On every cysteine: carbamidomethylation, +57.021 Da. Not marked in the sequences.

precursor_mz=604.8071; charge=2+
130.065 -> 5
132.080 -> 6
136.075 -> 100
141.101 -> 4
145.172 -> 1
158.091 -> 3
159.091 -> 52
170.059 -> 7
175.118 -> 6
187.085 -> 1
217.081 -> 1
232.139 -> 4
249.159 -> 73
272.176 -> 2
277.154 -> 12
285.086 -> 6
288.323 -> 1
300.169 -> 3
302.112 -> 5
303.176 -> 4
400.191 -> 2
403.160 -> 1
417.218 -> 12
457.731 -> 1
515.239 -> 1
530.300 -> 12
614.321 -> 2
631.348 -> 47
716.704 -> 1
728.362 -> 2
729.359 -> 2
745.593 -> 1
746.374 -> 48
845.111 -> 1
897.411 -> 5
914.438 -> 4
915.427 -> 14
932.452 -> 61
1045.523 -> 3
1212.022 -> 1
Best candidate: unidentified
Precursor neutral mass: 1207.600 Da

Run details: Sample species: Saccharomycopsis capsularis. Conditions of this sample: strain: CBS 5064; material: cells; treatment: sporulation conditions; medium: YM agar; time: 24 days at 25 °C. The sample was digested using trypsin. The experiment used Q Exactive as its mass spectrometer. Charge deconvolution was applied to those fragments whose charge was readable.